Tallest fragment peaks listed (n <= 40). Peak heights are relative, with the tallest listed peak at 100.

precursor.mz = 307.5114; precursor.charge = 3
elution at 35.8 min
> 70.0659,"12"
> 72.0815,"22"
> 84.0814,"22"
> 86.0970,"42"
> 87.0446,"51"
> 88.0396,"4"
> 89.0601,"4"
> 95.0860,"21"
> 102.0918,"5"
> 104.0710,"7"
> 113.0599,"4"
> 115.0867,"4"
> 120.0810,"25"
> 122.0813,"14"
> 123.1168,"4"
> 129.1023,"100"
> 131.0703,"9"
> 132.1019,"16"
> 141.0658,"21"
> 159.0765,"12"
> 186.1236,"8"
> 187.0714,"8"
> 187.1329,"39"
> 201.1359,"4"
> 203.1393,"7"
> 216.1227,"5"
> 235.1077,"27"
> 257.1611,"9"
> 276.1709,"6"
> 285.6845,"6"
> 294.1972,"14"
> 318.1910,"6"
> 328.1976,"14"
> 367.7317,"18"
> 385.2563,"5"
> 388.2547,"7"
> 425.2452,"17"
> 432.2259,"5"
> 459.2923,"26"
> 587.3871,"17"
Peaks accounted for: [(84.0814, "immonium K-NH3"), (86.0970, "immonium L/I"), (88.0396, "immonium D"), (120.0810, "immonium F"), (132.1019, "y1"), (159.0765, "a2"), (187.0714, "b2"), (203.1393, "y2"), (257.1611, "int(KAG)"), (285.6845, "y6-NH3++"), (294.1972, "y6++"), (328.1976, "int(AGKA)"), (367.7317, "y7++"), (385.2563, "int(KAGK)"), (388.2547, "y4"), (425.2452, "y8++"), (459.2923, "y5"), (587.3871, "y6")]
Proposed peptide: ADFKAGKAL
Confidence in the match: 99%
Modified residues: none
Precursor mass error: -0.4 ppm
From protein: Zinc finger CCCH domain-containing protein 15 (ZC3H15, Q8WU90)
Residues: 279-287
Stretches of unproven order: G6-K7

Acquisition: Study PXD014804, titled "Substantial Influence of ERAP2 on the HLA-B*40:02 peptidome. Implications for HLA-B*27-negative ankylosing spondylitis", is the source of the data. The sample under study is from Homo sapiens. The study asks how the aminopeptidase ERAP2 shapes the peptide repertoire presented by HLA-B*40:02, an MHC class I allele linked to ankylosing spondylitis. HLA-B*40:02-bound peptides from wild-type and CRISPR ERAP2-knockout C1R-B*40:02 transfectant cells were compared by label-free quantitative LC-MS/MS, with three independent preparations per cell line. Sample conditions: strain: HMy2.C1R transfected with HLA-B*40:02; material: B lymphoblastoid cells; extract: HLA class I-bound peptides (W6/32 immunoaffinity, acid elution). Sample preparation did not include digestion with a protease. Fragmentation was carried out by HCD, with Q Exactive as the instrument.